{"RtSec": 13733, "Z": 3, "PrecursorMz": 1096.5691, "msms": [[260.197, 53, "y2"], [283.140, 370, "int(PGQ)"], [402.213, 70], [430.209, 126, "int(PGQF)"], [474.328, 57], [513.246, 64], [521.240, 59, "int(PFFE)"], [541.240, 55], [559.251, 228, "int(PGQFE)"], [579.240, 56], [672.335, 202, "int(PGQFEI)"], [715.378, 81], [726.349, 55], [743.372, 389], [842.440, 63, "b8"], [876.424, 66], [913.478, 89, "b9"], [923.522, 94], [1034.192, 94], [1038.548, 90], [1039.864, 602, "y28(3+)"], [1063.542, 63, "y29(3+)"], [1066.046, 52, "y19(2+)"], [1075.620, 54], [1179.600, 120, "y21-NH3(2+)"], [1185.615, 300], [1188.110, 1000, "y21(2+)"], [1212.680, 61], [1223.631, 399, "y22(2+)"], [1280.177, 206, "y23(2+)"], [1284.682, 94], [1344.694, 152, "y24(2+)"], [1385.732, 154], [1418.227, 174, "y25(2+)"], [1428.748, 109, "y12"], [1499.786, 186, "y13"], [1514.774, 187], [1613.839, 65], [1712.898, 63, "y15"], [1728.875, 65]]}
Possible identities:
* VAPGQFEIAPFFEAANVASDHQQLIM[Oxidation]TVLK: probable, 85%
Chemical formula: C150H231N37O44S; Precursor error: +4.8 ppm; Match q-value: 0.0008; Measured neutral mass: 3286.685 Da

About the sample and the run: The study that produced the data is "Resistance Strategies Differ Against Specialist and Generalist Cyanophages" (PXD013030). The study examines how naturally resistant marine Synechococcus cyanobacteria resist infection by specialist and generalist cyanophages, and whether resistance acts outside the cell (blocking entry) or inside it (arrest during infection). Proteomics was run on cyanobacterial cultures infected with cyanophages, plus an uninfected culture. Sample details: organism: Synechococcus; treatment: cyanophage infection. Digestion was done with trypsin. The instrument in this experiment was Q Exactive; ions were fragmented by HCD.